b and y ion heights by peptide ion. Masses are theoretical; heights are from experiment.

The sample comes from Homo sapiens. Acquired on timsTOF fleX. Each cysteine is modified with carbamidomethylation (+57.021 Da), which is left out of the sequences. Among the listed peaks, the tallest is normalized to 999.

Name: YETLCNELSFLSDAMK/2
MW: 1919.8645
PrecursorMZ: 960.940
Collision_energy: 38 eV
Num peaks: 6
507.245 777 b4
551.249 694 y5
667.276 583 b5
898.434 721 y8
1011.518 250 y9
1254.604 999 y11

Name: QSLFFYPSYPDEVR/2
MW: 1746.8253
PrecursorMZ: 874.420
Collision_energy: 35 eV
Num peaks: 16
329.182 598 b3
476.250 357 b4
518.257 455 y4
615.310 562 y5
623.319 419 b5
778.373 392 y6
786.382 428 b6
865.405 803 y7
883.435 428 b7
962.458 972 y8
970.467 107 b8
1125.521 508 y9
1133.530 116 b9
1272.589 999 y10
1419.658 187 y11
1532.742 125 y12

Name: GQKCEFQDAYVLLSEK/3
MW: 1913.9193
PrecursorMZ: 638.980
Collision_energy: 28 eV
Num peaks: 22
363.187 427 y3
375.666 289 b6^2
461.766 523 y8^2
476.271 361 y4
497.208 590 b8^2
532.727 427 b9^2
583.309 650 y10^2
589.356 909 y5
603.255 343 b5
614.259 313 b10^2
688.424 397 y6
750.324 433 b6
776.877 337 b13^2
851.487 536 y7
865.427 999 y14^2
878.383 144 b7
922.524 403 y8
993.409 217 b8
1037.551 806 y9
1064.447 169 b9
1165.610 229 y10
1227.510 277 b10

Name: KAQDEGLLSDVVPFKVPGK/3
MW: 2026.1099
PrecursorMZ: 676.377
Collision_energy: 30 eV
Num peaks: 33
301.187 132 y3
338.213 167 y6^2
386.739 221 y7^2
400.255 262 y4
428.232 243 b8^2
436.274 232 y8^2
443.225 173 b4
485.808 116 y9^2
528.350 57 y5
529.262 454 b10^2
543.321 119 y10^2
578.796 248 b11^2
586.837 149 y11^2
628.330 92 b12^2
629.289 278 b6
643.379 175 y12^2
675.419 186 y6
742.373 181 b7
772.472 999 y7
850.467 159 y16^2
855.457 332 b8
863.972 208 b16^2
871.540 194 y8
912.499 67 b17^2
941.009 192 b18^2
942.489 70 b9
950.015 81 y18^2
970.608 24 y9
1057.516 132 b10
1085.635 138 y10
1156.584 243 b11
1172.667 105 y11
1255.653 143 b12

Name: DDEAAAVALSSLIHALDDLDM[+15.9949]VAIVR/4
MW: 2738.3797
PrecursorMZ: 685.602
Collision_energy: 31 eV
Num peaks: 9
360.104 999 b3
458.309 682 y4
502.178 904 b5
557.377 999 y5
672.284 571 b7
743.321 824 b8
942.498 476 y17^2
999.040 745 y18^2
1047.550 143 y9